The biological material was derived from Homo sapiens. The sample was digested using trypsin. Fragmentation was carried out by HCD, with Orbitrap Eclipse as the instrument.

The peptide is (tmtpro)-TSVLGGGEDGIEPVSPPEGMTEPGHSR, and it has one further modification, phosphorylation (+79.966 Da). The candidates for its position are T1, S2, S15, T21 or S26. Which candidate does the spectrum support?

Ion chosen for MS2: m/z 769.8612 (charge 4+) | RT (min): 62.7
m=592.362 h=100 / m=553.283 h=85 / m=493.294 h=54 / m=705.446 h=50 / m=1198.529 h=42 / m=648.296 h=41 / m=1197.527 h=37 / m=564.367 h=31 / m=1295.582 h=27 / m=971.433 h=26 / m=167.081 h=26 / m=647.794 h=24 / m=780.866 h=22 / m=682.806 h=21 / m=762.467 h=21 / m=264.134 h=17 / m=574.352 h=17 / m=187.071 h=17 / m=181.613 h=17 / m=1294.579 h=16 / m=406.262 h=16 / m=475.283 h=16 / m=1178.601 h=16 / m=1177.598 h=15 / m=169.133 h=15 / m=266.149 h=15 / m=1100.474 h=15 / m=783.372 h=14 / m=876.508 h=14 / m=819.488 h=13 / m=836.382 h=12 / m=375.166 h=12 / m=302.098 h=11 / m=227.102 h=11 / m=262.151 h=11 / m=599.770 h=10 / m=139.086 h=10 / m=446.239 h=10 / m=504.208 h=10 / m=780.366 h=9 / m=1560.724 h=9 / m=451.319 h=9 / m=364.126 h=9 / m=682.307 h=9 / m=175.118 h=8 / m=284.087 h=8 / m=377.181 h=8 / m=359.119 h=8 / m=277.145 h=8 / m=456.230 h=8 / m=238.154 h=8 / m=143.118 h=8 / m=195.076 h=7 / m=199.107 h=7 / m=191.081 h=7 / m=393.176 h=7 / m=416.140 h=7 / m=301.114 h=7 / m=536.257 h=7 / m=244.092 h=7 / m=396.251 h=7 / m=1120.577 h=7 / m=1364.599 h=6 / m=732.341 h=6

The modified site is S15, giving (tmtpro)-TSVLGGGEDGIEPVS(ph)PPEGMTEPGHSR. When tested against y12(2+) at 647.794, y9 at 971.433 and y11 at 1197.527, the placement at S15 holds and the placement at T21 does not. The assignment to S15 agrees with y5 at 553.283, y9 at 971.433 and y11 at 1197.527, while the assignment to S26 does not. With the modification on S15 there is a fit to b2 at 493.294, b3 at 592.362 and b4 at 705.446; with it on S2 there is not.

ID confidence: 0.99
Peaks accounted for: {"175.12": "y1", "187.07": "int(GE)", "199.11": "int(EP-CO)", "227.10": "int(EP)", "244.09": "int(GGE)", "262.15": "y2", "277.15": "y5(2+)", "284.09": "int(GED-H2O)", "301.11": "int(GGGE)", "302.10": "int(GED)", "359.12": "int(GGED)", "364.13": "int(PVS(ph))", "406.26": "b1", "456.23": "y4", "475.28": "b2-H2O", "493.29": "b2", "536.26": "y5-NH3", "553.28": "y5", "564.37": "a3", "574.35": "b3-H2O", "592.36": "b3", "647.79": "y12(2+)", "682.31": "y13-H3PO4(2+)", "705.45": "b4", "762.47": "b5", "780.37": "y15-H3PO4(2+)", "783.37": "y7", "819.49": "b6", "876.51": "b7", "971.43": "y9", "1100.47": "y10", "1120.58": "b9", "1177.60": "b10", "1178.60": "b10 M+1", "1197.53": "y11", "1198.53": "y11 M+1", "1294.58": "y12"}